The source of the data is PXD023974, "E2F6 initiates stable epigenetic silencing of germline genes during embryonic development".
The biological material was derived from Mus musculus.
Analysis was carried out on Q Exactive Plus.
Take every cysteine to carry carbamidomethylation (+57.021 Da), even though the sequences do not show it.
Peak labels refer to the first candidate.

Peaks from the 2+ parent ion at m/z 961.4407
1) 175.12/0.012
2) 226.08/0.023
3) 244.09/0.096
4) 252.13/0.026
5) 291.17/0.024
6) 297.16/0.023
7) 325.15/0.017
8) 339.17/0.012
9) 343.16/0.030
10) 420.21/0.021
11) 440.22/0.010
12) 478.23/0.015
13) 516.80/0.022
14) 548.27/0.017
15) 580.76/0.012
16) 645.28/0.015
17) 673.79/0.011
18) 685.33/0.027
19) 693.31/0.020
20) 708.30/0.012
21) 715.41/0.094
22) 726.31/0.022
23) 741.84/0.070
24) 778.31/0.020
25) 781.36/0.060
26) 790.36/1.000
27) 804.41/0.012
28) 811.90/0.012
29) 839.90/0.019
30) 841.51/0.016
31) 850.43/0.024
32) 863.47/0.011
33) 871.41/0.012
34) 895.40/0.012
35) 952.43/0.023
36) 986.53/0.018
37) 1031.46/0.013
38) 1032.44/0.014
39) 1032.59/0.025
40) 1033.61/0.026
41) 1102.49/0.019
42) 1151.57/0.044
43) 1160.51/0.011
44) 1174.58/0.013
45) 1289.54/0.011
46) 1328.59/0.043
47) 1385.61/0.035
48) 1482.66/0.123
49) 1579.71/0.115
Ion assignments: 291.17 (y3); 420.21 (y4); 548.27 (y5); 685.33 (y6); 1031.46 (y9); 1102.49 (y10); 1328.59 (y12); 1385.61 (y13); 693.31 (y13^2); 1482.66 (y14); 741.84 (y14^2); 1579.71 (y15); 790.36 (y15^2); 839.90 (y16^2); 244.09 (b2); 343.16 (b3); 440.22 (b4); 781.36 (y15-H2O^2); 226.08 (b2-H2O); 325.15 (b3-H2O); 952.43 (precursor-H2O^2); 252.13 (int. PPG); 478.23 (int. PPGPE)
Leading candidate: ENVPPGPEACSVHQEGSK - near certain, 99%
Modifications: only the fixed ones | Molecular formula: C79H124N24O30S | Monoisotopic mass: 1920.8636 Da | Backbone bonds with an ion: 11 of 17 | Protein: LIM domain and actin-binding protein 1 (Lima1, Q9ERG0) | Residues: 305-322 | Species: Mus musculus